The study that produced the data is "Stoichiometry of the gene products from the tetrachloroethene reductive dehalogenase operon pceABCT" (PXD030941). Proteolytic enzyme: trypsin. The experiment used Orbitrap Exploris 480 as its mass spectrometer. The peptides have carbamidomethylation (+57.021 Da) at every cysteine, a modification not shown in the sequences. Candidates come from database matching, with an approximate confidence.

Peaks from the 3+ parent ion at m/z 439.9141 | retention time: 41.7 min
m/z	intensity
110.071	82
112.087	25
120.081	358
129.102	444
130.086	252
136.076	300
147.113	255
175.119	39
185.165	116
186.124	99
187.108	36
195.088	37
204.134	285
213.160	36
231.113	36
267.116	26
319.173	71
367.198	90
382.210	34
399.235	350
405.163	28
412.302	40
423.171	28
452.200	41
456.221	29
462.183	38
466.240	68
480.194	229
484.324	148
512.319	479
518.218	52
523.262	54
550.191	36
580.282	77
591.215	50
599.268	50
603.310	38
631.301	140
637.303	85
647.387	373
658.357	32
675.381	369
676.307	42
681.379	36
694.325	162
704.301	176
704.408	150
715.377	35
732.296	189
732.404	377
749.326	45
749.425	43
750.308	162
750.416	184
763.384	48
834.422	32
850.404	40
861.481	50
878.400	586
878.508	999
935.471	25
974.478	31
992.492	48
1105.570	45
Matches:
#1 IVLGTAGHIDHGK, probability 0.99
Molecular formula: C58H96N18O17
Calculated mass: 1316.7201 Da
Matched intensity: 21%
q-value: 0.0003
Observed mass: 1316.720 Da
Ions assigned: 147.113 y1 | 204.134 y2 | 456.221 y4 | 763.384 y7 | 834.422 y8 | 935.471 y9 | 992.492 y10 | 1105.570 y11 | 213.160 b2 | 749.425 b8 | 129.102 y1-H2O | 130.086 y1-NH3 | 186.124 y2-H2O | 187.108 y2-NH3 | 974.478 y10-H2O | 185.165 a2 | 110.071 imm. H
Another precursor seems to contribute: RIEIYGK, 2+, precursor 439.76. Ions: 367.198 y3 | 399.235 b3 | 512.319 b4 | 675.381 b5 | 732.404 b6